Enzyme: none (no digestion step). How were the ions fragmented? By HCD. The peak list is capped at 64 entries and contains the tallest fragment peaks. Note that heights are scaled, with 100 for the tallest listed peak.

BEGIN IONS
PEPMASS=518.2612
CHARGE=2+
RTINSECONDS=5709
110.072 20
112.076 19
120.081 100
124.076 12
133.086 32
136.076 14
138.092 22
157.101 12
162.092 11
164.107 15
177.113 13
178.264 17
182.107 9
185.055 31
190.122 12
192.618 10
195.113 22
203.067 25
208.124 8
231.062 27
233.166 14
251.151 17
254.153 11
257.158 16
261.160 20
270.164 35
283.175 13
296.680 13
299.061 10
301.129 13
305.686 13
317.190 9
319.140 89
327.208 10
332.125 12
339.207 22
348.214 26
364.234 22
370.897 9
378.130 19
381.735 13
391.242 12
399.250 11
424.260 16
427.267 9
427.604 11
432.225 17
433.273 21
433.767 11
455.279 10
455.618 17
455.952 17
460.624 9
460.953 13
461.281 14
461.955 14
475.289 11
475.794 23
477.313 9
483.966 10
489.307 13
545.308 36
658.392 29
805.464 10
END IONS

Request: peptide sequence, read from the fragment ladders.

A neutral mass of 1034.508 Da follows from the precursor at m/z 518.2612 with charge 2+.

y series read C-terminus first; origin at water plus a proton (19.018):
y2 319.140: +300.122 = a gap, perhaps H + Y, or N + W
y3 432.225: +113.085 = L/I
y4 545.308: +113.083 = L/I
y5 658.392: +113.084 = L/I
y6 805.464: +147.072 = F
From the final y ion to the full peptide (MH+): 230.05 = possibly D + D

b ions read from the N-terminal end; the starting point is a proton (1.007):
b2 231.062: +230.055 = possibly D + D
b3 378.130: +147.068 = F

From these steps alone: [230.055]FLLL[300.122]. Any L could be I.

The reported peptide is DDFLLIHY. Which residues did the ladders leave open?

230.055: DD, 230.054 by calculation
300.122: HY, 300.122 by calculation
The peptide's calculated mass is 1034.507 Da.

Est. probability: 99%
Assignments:
Imm-H 110.072
Imm-F 120.081
Imm-Y 136.076
a(2) 203.067
b(2) 231.062
y(2)-H2O 301.129
y(2) 319.140
internal-LIH 364.234
b(3) 378.130
y(3) 432.225
y(4) 545.308
y(5) 658.392
y(6) 805.464